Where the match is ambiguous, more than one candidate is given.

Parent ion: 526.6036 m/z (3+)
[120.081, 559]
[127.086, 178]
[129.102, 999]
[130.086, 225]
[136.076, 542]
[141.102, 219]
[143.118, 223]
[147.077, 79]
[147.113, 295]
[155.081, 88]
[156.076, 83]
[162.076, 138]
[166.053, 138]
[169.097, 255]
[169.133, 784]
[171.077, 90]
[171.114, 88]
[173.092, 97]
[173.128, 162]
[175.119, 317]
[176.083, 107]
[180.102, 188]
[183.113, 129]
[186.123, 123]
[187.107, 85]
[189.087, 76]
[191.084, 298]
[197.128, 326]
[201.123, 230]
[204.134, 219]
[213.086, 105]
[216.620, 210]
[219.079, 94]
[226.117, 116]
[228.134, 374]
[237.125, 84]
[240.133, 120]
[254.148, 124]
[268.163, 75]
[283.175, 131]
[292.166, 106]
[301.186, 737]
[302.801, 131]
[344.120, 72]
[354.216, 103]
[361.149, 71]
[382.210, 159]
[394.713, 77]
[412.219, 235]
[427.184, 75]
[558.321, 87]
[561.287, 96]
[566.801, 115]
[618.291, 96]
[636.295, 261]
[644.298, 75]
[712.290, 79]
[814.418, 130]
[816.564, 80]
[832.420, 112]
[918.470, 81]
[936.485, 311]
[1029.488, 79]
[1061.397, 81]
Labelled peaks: y(1) +K (147.11), y(2) +G (204.13), y(3) +P (301.19), y(5) +KE (558.32), y(9) (936.49), y(11)++ +PV (566.80), b(3) +GGL (228.13), y(1)-H2O (129.10), y(1)-NH3 (130.09), y(2)-H2O (186.12), y(2)-NH3 (187.11), y(3)-H2O (283.18), y(4)-H2O (412.22), y(9)-H2O (918.47), b(5)-CH4SO (382.21), int. PVG (254.15), int. APV (268.16), Imm-Y (136.08)
Best hit: GGLM[Oxidation]APVGGTYKEPGK
Reliability: fairly confident
Chemical formula: C69H112N18O22S
Mass error: -1.9 ppm
Cleavages seen: 7 of 15
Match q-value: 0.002
Cleavage: one end was not made by the enzyme
Order taken from the database: G1-L3, M4-A5, P6-V7, G8-Y11, K12-E13

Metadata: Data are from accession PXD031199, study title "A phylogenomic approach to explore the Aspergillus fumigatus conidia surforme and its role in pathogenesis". Experimental condition: material: conidial surface peptides (trypsin shaving); medium: potato dextrose agar. The sample was digested using trypsin. Mass spectrometer: Q Exactive HF.